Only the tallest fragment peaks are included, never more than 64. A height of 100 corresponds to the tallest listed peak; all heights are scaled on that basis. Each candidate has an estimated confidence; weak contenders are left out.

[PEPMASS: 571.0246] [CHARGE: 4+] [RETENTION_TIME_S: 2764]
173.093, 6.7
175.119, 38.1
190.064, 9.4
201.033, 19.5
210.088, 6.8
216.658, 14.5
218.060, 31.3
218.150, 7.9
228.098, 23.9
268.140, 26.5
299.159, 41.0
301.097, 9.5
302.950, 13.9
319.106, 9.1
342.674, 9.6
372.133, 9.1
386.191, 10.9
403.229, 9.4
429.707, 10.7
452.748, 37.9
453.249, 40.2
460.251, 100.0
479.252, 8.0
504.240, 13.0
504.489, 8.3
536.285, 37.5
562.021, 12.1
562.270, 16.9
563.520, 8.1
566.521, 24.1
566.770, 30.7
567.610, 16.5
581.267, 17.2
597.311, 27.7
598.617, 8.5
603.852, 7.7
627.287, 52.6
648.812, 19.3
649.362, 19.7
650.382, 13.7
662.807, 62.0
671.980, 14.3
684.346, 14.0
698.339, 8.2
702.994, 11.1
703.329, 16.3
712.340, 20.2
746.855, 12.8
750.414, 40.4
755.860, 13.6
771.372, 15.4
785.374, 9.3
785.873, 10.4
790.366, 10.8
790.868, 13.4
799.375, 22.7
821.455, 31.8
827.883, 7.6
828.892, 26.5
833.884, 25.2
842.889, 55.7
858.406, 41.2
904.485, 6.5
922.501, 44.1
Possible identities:
#1 (pyro)-QRPSEERIC(cam)NAVSSSHGLDR (confidence 99%)
Chemical formula: C91H149N33O34S
Precursor error: +1.2 ppm
Cleavages seen: 11 of 19
Species: Homo sapiens
Precursor neutral mass: 2280.069 Da
Peak annotations: y4 (460.25), b11^2+ (662.81), b15^2+ (842.89), b10^2+ (627.29), y8 (858.41), y5^2+ (299.16), y1 (175.12), parent-NH3^4+ (566.77), y5 (597.31), b2 (268.14), b15-H2O^2+ (833.88), parent-H2O^4+ (566.52), b14^2+ (799.38), b12^2+ (712.34), b5 (581.27), y15^3+ (567.61), b12-H2O^2+ (703.33), y7 (771.37), y18^3+ (671.98), y6 (684.35), b13^2+ (755.86), b14-H2O^2+ 13C (790.87), b13^3+ (504.24), b13-H2O^2+ (746.86), b19^3+ (702.99), y7^2+ (386.19), b14-H2O^2+ (790.37), y8^2+ (429.71), y6^2+ (342.67), y3 (403.23)

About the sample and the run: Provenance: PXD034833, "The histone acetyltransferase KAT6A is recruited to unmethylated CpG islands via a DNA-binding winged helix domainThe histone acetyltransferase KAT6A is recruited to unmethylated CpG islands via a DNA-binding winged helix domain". In terms of species, the sample is from Homo sapiens. Protein cleavage by trypsin. Instrument = Q Exactive HF; fragmentation = HCD.